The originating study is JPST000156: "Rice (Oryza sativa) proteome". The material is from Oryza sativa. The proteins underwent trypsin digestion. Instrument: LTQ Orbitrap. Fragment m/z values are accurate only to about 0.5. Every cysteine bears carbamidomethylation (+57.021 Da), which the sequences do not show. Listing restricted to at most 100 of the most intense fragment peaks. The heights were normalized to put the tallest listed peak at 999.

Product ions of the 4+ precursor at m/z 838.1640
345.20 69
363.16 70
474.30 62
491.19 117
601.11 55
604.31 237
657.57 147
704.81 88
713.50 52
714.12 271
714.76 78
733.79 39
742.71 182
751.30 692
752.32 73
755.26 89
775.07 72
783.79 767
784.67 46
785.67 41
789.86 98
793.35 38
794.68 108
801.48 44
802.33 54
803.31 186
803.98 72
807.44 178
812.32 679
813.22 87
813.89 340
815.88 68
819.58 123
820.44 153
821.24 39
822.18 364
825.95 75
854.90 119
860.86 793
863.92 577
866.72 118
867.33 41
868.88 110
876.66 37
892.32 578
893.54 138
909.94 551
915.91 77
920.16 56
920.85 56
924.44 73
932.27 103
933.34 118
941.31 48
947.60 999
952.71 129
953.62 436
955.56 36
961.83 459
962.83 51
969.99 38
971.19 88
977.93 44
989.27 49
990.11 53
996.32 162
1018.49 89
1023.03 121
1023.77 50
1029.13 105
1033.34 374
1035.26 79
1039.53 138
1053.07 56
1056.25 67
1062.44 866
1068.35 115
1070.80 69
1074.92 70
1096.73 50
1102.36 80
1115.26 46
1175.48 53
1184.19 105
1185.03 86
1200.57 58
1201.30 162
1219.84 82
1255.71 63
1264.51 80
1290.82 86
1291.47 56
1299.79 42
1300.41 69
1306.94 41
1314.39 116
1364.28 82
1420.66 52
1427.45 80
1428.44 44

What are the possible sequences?
FVDDPQTEGIVLIGEIGGTAEEDAAAFIQESK
Confidence in the match: very strong, 99%
Close rivals: none found

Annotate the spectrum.
363.16 = y3, 491.19 = y4, 604.31 = y5, 704.81 = y13 2+, 751.30 = y6, 752.32 = y6 isotope, 755.26 = y14 2+, 783.79 = y15 2+, 803.31 = b7, 812.32 = y16 2+, 822.18 = y7, 854.90 = b16-H2O 2+, 863.92 = b16 2+, 868.88 = y17 2+, 892.32 = b17 2+, 932.27 = b8, 933.34 = y18 2+, 961.83 = y19 2+, 989.27 = b9, 1018.49 = y20 2+, 1062.44 = b21-H2O 2+ or y10-NH3, 1074.92 = y21 2+, 1102.36 = b10, 1264.51 = b25 2+

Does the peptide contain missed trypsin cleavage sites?
None present.

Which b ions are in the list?
b7, b8, b9, b10, b16, b17 and b25.

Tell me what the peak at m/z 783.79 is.
The peak at m/z 783.79 is y15 2+: the last 15 residues (GTAEEDAAAFIQESK), charge 2+.